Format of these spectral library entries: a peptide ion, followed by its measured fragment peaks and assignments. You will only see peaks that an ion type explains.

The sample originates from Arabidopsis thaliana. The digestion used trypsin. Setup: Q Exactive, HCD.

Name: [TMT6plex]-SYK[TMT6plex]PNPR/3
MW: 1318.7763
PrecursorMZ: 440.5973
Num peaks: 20
112.086 25 immonium R-NH3
136.075 15 immonium Y
157.107 6 y1-H2O
158.092 24 y1-NH3
175.118 52 y1
230.169 93 whole tag
255.144 70 y2-NH3
272.170 27 y2
289.206 9 a1
317.200 19 b1
369.186 12 y3-NH3
419.263 100 b3++
434.592 5 precursor-H2O+++
452.270 6 a2
466.236 10 y4-NH3
467.792 7 b4++
480.263 15 b2
483.264 33 y4
502.298 30 y6++
524.810 82 b5++
ID confidence: 99%

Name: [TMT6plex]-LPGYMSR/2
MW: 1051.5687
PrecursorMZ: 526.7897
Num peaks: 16
112.086 12 immonium R-NH3
136.075 20 immonium Y
158.092 14 y1-NH3
175.118 43 y1
230.169 100 whole tag
245.123 8 y2-NH3
315.258 29 a1
318.144 15 int PGY
343.253 35 b1
376.161 3 y3-NH3
449.181 3 int PGYM
497.331 10 b3
613.274 3 y5
632.394 5 a4
660.388 14 b4
710.326 22 y6
ID confidence: 99%